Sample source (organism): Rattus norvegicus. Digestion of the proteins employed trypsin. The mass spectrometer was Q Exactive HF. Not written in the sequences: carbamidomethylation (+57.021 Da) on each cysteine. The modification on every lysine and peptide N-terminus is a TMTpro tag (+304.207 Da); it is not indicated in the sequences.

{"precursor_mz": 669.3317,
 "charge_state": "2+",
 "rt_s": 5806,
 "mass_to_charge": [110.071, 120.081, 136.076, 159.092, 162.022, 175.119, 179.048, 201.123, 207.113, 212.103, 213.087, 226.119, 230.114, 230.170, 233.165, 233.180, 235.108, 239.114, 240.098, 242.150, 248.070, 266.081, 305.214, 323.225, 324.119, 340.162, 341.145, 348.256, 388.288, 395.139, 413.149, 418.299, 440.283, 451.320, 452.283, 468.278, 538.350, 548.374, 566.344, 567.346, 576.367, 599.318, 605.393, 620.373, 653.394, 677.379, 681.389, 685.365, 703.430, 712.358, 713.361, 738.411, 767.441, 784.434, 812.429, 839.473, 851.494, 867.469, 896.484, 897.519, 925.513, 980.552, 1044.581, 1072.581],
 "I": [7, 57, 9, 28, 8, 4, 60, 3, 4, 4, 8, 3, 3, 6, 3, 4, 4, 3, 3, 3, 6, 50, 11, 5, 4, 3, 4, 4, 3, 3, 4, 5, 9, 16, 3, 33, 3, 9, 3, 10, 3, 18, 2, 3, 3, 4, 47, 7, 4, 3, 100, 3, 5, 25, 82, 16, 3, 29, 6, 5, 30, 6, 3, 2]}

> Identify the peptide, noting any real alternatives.
* YMNVLFSC	99%

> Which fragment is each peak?
| m/z | ion |
|---|---|
| 120.081 | imm F |
| 136.076 | imm Y |
| 179.048 | y1 |
| 207.113 | int FS-CO |
| 235.108 | int FS |
| 248.070 | y2-H2O |
| 266.081 | y2 |
| 305.214 | whole tag |
| 395.139 | y3-H2O |
| 413.149 | y3 |
| 440.283 | a1 |
| 468.278 | b1 |
| 599.318 | b2 |
| 685.365 | a3 |
| 713.361 | b3 |
| 784.434 | a4 |
| 812.429 | b4 |
| 897.519 | a5 |
| 925.513 | b5 |
| 1044.581 | a6 |
| 1072.581 | b6 |

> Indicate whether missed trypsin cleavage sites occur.
Zero missed sites.